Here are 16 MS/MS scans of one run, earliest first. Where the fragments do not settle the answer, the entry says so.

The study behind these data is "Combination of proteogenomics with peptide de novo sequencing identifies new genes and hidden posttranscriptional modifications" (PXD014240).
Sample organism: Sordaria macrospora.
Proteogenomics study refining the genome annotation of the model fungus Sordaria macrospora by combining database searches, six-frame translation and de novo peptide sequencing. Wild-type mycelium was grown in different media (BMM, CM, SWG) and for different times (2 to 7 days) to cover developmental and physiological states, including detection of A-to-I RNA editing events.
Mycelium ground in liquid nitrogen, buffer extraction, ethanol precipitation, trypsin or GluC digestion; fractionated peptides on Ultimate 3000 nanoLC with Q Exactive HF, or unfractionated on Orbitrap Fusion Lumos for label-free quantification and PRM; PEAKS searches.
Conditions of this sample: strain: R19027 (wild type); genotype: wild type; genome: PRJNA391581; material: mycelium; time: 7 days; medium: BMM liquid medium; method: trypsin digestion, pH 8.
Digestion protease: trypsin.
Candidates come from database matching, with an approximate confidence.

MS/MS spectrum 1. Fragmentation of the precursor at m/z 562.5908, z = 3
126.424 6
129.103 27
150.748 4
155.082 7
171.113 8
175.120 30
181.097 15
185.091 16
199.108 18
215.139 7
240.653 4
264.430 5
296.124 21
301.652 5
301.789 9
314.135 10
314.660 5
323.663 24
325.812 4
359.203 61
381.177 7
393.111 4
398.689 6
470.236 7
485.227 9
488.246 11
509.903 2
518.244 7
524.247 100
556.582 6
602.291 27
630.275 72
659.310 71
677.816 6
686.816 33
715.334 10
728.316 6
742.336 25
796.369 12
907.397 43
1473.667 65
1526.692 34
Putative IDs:
1. DPTLPAKEHGNEPSR and a calcium ion in place of two protons (+37.947 Da), position not fixed by the fragments (probable)
What each peak is: y1 +R (175.120), y3 +PS (359.203), y4 +E (488.246), y5 +N (602.291), y5 2+ (301.652), y6 +G (659.310), y7 +H (796.369), y7 2+ (398.689), y11 2+ (630.275), y12 2+ +L (686.816), y13 +T (1473.667), y14 3+ +P (524.247), b3 +DPT (314.135), y4-H2O (470.236), y12-H2O 2+ (677.816), b3-H2O (296.124), a2 (185.091), precursor-H2O 3+ (556.582), int PT-CO (171.113), int PT-H2O (181.097), int PT (199.108), int TL (215.139)

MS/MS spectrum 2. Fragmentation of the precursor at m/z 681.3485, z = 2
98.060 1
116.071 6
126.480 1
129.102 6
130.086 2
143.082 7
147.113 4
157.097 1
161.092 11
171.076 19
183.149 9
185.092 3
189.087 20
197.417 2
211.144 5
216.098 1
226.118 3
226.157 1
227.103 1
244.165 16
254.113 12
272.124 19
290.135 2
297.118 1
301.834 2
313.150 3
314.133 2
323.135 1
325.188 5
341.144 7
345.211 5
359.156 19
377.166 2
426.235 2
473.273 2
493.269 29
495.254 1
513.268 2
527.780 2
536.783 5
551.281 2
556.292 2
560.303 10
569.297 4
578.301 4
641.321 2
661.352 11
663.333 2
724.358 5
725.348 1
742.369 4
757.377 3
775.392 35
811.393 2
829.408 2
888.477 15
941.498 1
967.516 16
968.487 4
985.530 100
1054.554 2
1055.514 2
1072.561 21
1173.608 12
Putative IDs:
1. STTSPLNTSQTPK (secure)
What each peak is: y1 +K (147.113), y2 +P (244.165), y3 +T (345.211), y4 +Q (473.273), y5 +S (560.303), y6 +T (661.352), y7 +N (775.392), y8 +L (888.477), y9 +P (985.530), y9 2+ (493.269), y10 +S (1072.561), y10 2+ (536.783), y11 +T (1173.608), b2 +ST (189.087), b3 +T (290.135), b4 +S (377.166), y1-H2O (129.102), y1-NH3 (130.086), y2-H2O (226.157), y7-H2O (757.377), y9-H2O (967.516), y10-H2O (1054.554), y10-H2O 2+ (527.780), y11-H2O 2+ (578.301), b2-H2O (171.076), b3-H2O (272.124), b4-H2O (359.156), b6-H2O (569.297), a2 (161.092), int SP-CO (157.097), int PL-CO (183.149), int SP (185.092), int PL (211.144), int NT (216.098), int PLN (325.188), int PLNT (426.235), int PLNTS (513.268), int PLNTSQ (641.321)

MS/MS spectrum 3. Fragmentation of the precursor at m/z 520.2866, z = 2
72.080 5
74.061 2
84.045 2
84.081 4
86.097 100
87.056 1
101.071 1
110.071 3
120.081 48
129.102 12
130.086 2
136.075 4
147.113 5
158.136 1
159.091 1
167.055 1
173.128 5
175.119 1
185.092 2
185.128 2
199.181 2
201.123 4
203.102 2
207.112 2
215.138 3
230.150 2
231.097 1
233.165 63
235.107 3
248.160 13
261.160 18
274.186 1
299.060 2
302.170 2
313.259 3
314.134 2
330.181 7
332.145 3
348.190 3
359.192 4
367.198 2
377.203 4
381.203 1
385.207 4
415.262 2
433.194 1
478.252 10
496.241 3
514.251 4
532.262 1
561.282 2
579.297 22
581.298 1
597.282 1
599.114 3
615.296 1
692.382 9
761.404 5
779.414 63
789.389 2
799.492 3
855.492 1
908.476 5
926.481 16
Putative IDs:
1. IFSITTETK (secure)
What each peak is: y1 +K (147.113), y2 +T (248.160), y3 +E (377.203), y4 +T (478.252), y5 +T (579.297), y6 +I (692.382), y7 +S (779.414), y8 +F (926.481), b2 +IF (261.160), b3 +S (348.190), y1-H2O (129.102), y1-NH3 (130.086), y2-H2O (230.150), y3-H2O (359.192), y5-H2O (561.282), y7-H2O (761.404), y7-H2O 2+ (381.203), y8-H2O (908.476), b3-H2O (330.181), a2 (233.165), int SI-CO (173.128), int TT-H2O (185.092), int SI (201.123), int TT (203.102), int FS-CO (207.112), int IT (215.138), int TE (231.097), int FS (235.107), int SIT (302.170), int TTE-H2O (314.134), int TTE (332.145), int TTET (433.194), imm. T (74.061), imm. E-H2O (84.045), imm. K-NH3 (84.081), imm. L/I (86.097), imm. F (120.081)

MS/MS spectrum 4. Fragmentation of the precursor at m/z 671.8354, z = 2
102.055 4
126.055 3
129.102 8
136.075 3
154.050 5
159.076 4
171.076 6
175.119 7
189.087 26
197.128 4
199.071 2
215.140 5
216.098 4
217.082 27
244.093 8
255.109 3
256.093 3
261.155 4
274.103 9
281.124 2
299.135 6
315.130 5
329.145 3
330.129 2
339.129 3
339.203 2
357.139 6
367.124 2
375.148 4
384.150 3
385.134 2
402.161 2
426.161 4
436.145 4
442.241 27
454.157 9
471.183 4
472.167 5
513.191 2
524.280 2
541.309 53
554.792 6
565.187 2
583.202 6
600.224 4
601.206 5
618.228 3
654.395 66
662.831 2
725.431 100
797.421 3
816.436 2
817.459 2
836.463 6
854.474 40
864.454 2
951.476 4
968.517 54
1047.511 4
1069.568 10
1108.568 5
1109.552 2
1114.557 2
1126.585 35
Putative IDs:
1. SEGTNEALVN[Ammonia-loss]GIR (favoured)
What each peak is: y1 +R (175.119), y4 +N[Ammonia-loss]GI (442.241), y5 +V (541.309), y6 +L (654.395), y7 +A (725.431), y8 +E (854.474), y9 +N (968.517), y10 +T (1069.568), y11 +G (1126.585), b2 +SE (217.082), b3 +G (274.103), b4 +T (375.148), y5-NH3 (524.280), y8-H2O (836.463), y11-H2O (1108.568), y11-NH3 (1109.552), y11-H2O 2+ (554.792), b2-H2O (199.071), b3-H2O (256.093), b4-H2O (357.139), b5-H2O (471.183), b5-NH3 (472.167), b6-H2O (600.224), b6-NH3 (601.206), a2 (189.087), precursor-H2O 2+ (662.831), int GT (159.076), int TN (216.098), int NE (244.093), int NEA (315.130), int EGTN (402.161), imm. E (102.055)

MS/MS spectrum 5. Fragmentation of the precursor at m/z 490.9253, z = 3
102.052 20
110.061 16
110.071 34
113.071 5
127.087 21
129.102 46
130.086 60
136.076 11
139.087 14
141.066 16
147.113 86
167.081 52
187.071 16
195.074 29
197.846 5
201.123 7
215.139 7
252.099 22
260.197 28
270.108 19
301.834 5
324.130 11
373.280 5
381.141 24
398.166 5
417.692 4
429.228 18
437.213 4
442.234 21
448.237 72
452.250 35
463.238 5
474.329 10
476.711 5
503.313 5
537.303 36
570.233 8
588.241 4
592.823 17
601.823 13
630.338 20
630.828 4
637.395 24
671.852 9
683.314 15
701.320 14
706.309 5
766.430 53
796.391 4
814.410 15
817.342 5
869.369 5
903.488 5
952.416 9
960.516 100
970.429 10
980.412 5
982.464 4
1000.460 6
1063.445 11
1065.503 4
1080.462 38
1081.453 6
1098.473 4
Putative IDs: unidentified

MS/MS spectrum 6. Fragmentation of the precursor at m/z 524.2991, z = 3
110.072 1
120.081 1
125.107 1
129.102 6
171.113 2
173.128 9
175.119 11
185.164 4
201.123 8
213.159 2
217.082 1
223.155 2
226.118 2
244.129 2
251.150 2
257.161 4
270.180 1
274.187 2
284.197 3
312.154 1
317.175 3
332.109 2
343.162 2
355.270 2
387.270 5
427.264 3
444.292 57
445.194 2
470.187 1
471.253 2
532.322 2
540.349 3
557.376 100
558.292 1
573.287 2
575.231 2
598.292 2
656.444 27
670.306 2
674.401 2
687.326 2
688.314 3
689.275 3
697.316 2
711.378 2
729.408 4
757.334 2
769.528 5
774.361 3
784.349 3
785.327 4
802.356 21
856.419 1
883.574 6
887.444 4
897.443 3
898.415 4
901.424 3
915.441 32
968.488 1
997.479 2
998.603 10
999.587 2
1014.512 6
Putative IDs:
1. LSEDKDNLVIGLVR (secure)
What each peak is: y1 +R (175.119), y2 +V (274.187), y3 +L (387.270), y4 +G (444.292), y5 +I (557.376), y6 +V (656.444), y7 +L (769.528), y8 +N (883.574), y9 +D (998.603), b2 +LS (201.123), b4 +ED (445.194), b5 +K (573.287), b6 +D (688.314), b7 +N (802.356), b8 +L (915.441), b9 +V (1014.512), y2-NH3 (257.161), y4-NH3 (427.264), y5-NH3 (540.349), b3-H2O (312.154), b6-H2O (670.306), b7-H2O (784.349), b7-NH3 (785.327), b8-NH3 (898.415), b9-NH3 (997.479), a2 (173.128), a7 (774.361), a8 (887.444), int IG (171.113), int LV-CO (185.164), int LV (213.159), int SE (217.082), int DK (244.129), int VIG (270.180), int IGL (284.197), int SED (332.109), int DNL (343.162), int KDNL (471.253)

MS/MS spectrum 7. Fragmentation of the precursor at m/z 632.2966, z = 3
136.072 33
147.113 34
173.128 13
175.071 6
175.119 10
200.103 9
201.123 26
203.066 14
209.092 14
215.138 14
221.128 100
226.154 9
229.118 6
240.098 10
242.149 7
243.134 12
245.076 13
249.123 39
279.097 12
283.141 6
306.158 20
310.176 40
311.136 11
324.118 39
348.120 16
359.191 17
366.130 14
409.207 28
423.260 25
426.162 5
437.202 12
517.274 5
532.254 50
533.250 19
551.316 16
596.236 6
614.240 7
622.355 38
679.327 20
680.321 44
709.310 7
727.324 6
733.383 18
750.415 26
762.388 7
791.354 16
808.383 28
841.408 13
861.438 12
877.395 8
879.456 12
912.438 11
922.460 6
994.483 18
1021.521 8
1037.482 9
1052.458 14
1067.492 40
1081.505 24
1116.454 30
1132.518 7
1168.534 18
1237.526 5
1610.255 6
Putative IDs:
1. TFYDSLSSDEQAQLYK (secure)
What each peak is: y1 +K (147.113), y2 +Y (310.176), y3 +L (423.260), y4 +Q (551.316), y5 +A (622.355), y6 +Q (750.415), y7 +E (879.456), y8 +D (994.483), y9 +S (1081.505), b2 +TF (249.123), b5 +YDS (614.240), b6 +L (727.324), y6-NH3 (733.383), y7-H2O (861.438), y9-H2O 2+ (532.254), b5-H2O (596.236), a2 (221.128), int SL-CO (173.128), int SS (175.071), int QA (200.103), int SL (201.123), int DS (203.066), int QL (242.149), int DE (245.076), int YD (279.097), int YDS-H2O (348.120), int YDS (366.130)

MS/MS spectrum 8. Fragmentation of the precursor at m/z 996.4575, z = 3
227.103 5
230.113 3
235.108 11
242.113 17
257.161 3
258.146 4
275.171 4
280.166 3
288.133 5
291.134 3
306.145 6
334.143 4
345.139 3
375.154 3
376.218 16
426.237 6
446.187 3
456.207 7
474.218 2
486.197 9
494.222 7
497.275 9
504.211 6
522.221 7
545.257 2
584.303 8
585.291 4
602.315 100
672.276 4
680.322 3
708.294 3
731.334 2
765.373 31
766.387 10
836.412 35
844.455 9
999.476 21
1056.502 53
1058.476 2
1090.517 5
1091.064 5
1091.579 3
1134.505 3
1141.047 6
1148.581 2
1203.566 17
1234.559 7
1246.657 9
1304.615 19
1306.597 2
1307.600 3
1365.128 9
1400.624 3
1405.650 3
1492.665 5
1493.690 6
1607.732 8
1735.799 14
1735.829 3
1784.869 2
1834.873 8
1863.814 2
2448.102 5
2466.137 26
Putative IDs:
1. STAN[Deamidated]FWTSEQVKDSTTFGYAYPETQK (probable)
What each peak is: y2 +QK (275.171), y3 +T (376.218), y5 +PE (602.315), y6 +Y (765.373), y7 +A (836.412), y8 +Y (999.476), y9 +G (1056.502), y10 +F (1203.566), y11 +T (1304.615), y12 +T (1405.650), y14 +DS (1607.732), y15 +K (1735.829), y16 +V (1834.873), y21 (2466.137), b4 (375.154), b5 +F (522.221), b6 +W (708.294), b23 2+ (1306.597), y2-H2O (257.161), y2-NH3 (258.146), y5-H2O (584.303), y5-NH3 (585.291), y21-H2O (2448.102), b3-H2O (242.113), b5-H2O (504.211), b11-H2O (1234.559), a5 (494.222), int PE (227.103), int TQ (230.113), int YA (235.108), int WT (288.133), int TFG (306.145), int SEQ (345.139), int TSEQ (446.187), int PETQ (456.207)

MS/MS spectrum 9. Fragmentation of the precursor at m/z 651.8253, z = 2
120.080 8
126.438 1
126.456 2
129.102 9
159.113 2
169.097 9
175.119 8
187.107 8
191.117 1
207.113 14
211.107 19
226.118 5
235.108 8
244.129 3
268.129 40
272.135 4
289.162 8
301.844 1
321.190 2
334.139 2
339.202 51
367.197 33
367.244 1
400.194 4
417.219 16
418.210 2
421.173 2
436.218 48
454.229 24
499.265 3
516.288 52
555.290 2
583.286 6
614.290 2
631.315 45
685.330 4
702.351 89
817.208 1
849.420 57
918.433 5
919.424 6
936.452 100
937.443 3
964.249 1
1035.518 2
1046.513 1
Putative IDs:
1. IN[Ammonia-loss]GVSFADVQNR (favoured)
What each peak is: y1 +R (175.119), y2 +N (289.162), y3 +Q (417.219), y4 +V (516.288), y5 +D (631.315), y6 +A (702.351), y7 +F (849.420), y8 +S (936.452), y9 +V (1035.518), b2 +IN[Ammonia-loss] (211.107), b3 +G (268.129), b4 +V (367.197), b5 +S (454.229), y2-NH3 (272.135), y3-NH3 (400.194), y4-NH3 (499.265), y5-NH3 (614.290), y6-NH3 (685.330), y8-H2O (918.433), y8-NH3 (919.424), b5-H2O (436.218), b6-H2O (583.286), a4 (339.202), int VS-CO (159.113), int VS-H2O (169.097), int VS (187.107), int SF-CO (207.113), int GVS-H2O (226.118), int SF (235.108), int GVS (244.129), int FAD (334.139), int SFAD (421.173), imm. F (120.080)

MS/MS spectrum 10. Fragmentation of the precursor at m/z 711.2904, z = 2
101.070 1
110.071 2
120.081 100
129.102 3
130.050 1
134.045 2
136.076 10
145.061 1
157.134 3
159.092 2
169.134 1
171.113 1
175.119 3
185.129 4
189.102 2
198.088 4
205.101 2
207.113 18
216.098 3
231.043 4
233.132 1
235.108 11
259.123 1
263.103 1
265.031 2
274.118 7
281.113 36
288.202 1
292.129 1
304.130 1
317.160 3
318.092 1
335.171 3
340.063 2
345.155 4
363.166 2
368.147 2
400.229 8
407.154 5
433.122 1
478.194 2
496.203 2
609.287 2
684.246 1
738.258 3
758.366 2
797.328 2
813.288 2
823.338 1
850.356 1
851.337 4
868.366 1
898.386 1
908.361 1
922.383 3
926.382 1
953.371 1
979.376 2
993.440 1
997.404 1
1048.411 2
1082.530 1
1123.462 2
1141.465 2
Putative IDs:
1. FSC[Glutathione]VALAGSFD (probable)
What each peak is: y1 +D (134.045), y2 +F (281.113), y3 +S (368.147), y5 +AG (496.203), y6 +L (609.287), b2 +FS (235.108), b5 +C[Glutathione]VA (813.288), b6 +L (926.382), b7 +A (997.404), b9 +GS (1141.465), y2-H2O (263.103), y4-H2O (407.154), y5-H2O (478.194), b6-H2O (908.361), b9-H2O (1123.462), a2 (207.113), a6 (898.386), int GS (145.061), int AL-CO (157.134), int VA (171.113), int AL (185.129), int AGS-H2O (198.088), int AGS (216.098), int GSF-H2O (274.118), int GSF (292.129), int AGSF (363.166), imm. F (120.081)

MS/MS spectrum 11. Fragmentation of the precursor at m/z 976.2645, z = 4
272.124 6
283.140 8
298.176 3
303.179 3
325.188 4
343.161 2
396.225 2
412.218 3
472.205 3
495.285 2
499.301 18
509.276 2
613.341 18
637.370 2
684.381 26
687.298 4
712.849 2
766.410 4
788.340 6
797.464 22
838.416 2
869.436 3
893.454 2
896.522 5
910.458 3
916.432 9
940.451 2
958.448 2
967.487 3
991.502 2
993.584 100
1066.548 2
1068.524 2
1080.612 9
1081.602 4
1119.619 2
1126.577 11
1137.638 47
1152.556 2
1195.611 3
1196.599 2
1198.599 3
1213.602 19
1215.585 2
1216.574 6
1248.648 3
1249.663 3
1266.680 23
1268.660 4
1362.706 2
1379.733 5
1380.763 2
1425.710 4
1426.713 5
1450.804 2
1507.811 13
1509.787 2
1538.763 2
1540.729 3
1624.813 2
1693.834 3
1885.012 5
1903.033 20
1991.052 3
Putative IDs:
1. AEAAESQTKPISPGGLSSISSPGQIGALEGSPVIANPVQR isolated at M+1 (secure)
What each peak is: y2 +QR (303.179), y4 +PV (499.301), y5 +N (613.341), y6 +A (684.381), y7 +I (797.464), y8 +V (896.522), y9 +P (993.584), y10 +S (1080.612), y11 +G (1137.638), y12 +E (1266.680), y14 +AL (1450.804), y15 +G (1507.811), y19 (1903.033), b3 +AEA (272.124), b4 +A (343.161), b5 +E (472.205), b7 +SQ (687.298), b8 +T (788.340), b9 +K (916.432), b11 +PI (1126.577), b12 +S (1213.602), b15 2+ +PGG (712.849), b17 +LS (1624.813), y11-H2O (1119.619), y12-H2O (1248.648), y12-NH3 (1249.663), y19-H2O (1885.012), y29-NH3 2+ (1379.733), b12-H2O (1195.611), b18-H2O (1693.834), b21-NH3 2+ (991.502), b23-NH3 2+ (1068.524), int PGQ (283.140), int PIS (298.176), int PVQ (325.188), int PGQI (396.225), int PGGLS (412.218)

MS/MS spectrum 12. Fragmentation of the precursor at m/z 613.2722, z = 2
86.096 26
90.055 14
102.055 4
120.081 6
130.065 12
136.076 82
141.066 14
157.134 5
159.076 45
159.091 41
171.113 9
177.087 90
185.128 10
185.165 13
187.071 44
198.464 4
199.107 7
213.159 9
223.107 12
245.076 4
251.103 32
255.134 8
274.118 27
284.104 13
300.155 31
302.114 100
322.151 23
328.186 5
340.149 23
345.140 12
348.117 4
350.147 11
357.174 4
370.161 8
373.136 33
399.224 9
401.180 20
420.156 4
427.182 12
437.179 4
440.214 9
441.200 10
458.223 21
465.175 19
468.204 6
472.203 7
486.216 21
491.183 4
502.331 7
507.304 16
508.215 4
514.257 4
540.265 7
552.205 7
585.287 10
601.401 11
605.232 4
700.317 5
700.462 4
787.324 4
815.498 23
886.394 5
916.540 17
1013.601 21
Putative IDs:
1. GEDALVDWYSA (secure)
What each peak is: y1 +A (90.055), y2 +S (177.087), y3 +Y (340.149), b2 +GE (187.071), b4 +DA (373.136), b5 +L (486.216), b6 +V (585.287), b7 +D (700.317), b8 +W (886.394), y4-H2O (508.215), b5-H2O (468.204), a2 (159.076), a4 (345.140), a5 (458.223), int AL-CO (157.134), int AL (185.128), int LV-CO (185.165), int LV (213.159), int YS-CO (223.107), int ED (245.076), int YS (251.103), int DW-CO (274.118), int DAL (300.155), int DW (302.114), int LVD (328.186), int WY (350.147), int DALV (399.224), int VDW (401.180), int WYS (437.179), int DWY (465.175), int DWYS (552.205), imm. L/I (86.096), imm. E (102.055), imm. Y (136.076), imm. W (159.091)

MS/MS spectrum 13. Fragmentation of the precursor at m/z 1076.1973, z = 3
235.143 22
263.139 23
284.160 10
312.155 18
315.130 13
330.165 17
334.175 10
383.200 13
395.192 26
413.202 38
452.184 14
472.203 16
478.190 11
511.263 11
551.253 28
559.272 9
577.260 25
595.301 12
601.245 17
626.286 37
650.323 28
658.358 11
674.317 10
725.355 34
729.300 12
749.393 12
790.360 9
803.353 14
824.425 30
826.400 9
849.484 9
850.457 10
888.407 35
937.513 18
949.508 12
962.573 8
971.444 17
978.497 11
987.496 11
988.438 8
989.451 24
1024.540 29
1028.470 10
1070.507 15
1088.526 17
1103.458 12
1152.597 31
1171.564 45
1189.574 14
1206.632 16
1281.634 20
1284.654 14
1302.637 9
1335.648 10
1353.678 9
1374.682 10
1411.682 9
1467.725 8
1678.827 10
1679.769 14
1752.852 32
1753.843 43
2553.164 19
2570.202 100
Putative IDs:
1. VYAQDPDVTVTLATPSSAEEGASLVVDQHAVG (secure)
What each peak is: y4 (383.200), y5 +Q (511.263), y6 +D (626.286), y7 +V (725.355), y8 +V (824.425), y9 +L (937.513), y10 +S (1024.540), y12 +GA (1152.597), y13 +E (1281.634), y18 (1752.852), b2 +VY (263.139), b3 +A (334.175), b5 +QD (577.260), b6 +P (674.317), b8 +DV (888.407), b9 +T (989.451), b10 +V (1088.526), b11 +T (1189.574), b12 +L (1302.637), y28-NH3 2+ (1374.682), b9-H2O (971.444), b11-H2O (1171.564), b12-H2O (1284.654), a2 (235.143), precursor-NH3 3+ (1070.507), int PDV (312.155), int AQD (315.130), int PDVT (413.202), int DQHA (452.184), int PSSAE (472.203), int YAQD (478.190), int PSSAEE (601.245), y18 13C (1753.843)

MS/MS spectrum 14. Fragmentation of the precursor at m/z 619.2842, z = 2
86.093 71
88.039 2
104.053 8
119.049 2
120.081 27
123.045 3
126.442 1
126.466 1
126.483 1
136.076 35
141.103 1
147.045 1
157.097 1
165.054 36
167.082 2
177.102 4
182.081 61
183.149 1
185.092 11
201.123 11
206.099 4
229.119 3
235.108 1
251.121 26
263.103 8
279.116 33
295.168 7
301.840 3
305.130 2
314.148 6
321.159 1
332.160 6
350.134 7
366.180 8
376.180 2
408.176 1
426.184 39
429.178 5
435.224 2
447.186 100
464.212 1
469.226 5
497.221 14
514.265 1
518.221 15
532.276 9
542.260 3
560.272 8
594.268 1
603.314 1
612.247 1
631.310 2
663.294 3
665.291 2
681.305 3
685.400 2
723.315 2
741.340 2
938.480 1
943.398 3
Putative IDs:
1. MFFAPSFDIY (secure)
What each peak is: y1 +Y (182.081), y2 +I (295.168), y6 (741.340), b2 +MF (279.116), b3 +F (426.184), b4 +A (497.221), b5 +P (594.268), b6 +S (681.305), b8 +FD (943.398), b3-H2O (408.176), b6-H2O (663.294), a2 (251.121), a4 (469.226), int PS-CO (157.097), int PS-H2O (167.082), int PS (185.092), int DI-CO (201.123), int DI (229.119), int SF (235.108), int FD (263.103), int PSF-H2O (314.148), int PSF (332.160), int SFD (350.134), int FFA (366.180), int PSFD (447.186), int PSFDI (560.272), imm. D (88.039), imm. M (104.053), imm. F (120.081), imm. Y (136.076)

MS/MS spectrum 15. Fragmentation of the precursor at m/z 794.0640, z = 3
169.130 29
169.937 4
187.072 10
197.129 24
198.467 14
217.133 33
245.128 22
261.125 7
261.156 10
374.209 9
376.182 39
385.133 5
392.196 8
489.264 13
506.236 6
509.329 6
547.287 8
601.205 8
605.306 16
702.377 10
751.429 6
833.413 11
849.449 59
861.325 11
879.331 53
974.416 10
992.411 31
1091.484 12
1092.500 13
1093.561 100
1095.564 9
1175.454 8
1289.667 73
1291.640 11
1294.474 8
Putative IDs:
1. ESGEESPYIVPVPFFNVLN[Deamidated]GGK (probable)
What each peak is: y3 +GGK (261.156), y4 +N[Deamidated] (376.182), y5 +L (489.264), y7 +NV (702.377), y8 +F (849.449), y10 +PF (1093.561), y10 2+ (547.287), y12 +PV (1289.667), y14 2+ +IV (751.429), b8 (879.331), b9 +I (992.411), b10 +V (1091.484), b4-H2O (385.133), b6-H2O (601.205), b8-H2O (861.325), b9-H2O (974.416), int GE (187.072), int VP (197.129), int PF-CO (217.133), int PF (245.128), int PYI (374.209), int PFF (392.196), int PFFN (506.236), int PFFNV (605.306)

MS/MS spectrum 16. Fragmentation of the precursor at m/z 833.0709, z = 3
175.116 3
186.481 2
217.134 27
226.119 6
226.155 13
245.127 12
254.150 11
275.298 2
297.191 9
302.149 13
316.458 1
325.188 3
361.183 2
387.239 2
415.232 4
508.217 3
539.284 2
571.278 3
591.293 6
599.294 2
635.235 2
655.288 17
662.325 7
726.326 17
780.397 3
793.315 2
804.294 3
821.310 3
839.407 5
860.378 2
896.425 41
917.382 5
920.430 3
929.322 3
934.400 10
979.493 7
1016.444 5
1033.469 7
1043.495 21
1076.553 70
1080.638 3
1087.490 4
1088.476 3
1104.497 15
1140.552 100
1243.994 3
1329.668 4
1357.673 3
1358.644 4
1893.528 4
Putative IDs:
1. NGYGN[Deamidated]QWLVAPGVPFGLAFM[Oxidation]GER (uncertain)
2. N[Deamidated]GYGNQWLVAPGVPFGLAFM[Oxidation]GER (outside chance)
3. NGYGNQ[Deamidated]WLVAPGVPFGLAFM[Oxidation]GER (outside chance)
What each peak is for the leading candidate: y1 +R (175.116), y3 +GE (361.183), y4 +M[Oxidation] (508.217), y5 +F (655.288), y6 +A (726.326), y7 +L (839.407), y8 +G (896.425), y9 +F (1043.495), y10 +P (1140.552), b6 (635.235), b7 +W (821.310), b8 +L (934.400), b9 +V (1033.469), b10 +A (1104.497), b13 +PGV (1357.673), y6-CH4SO (662.325), y9-CH4SO (979.493), y10-CH4SO (1076.553), b7-NH3 (804.294), b8-NH3 (917.382), b9-NH3 (1016.444), b10-NH3 (1087.490), int PF-CO (217.134), int APG (226.119), int PF (245.127), int PGV (254.150), int PFG (302.149), int VAPG (325.188), int PFGL (415.232)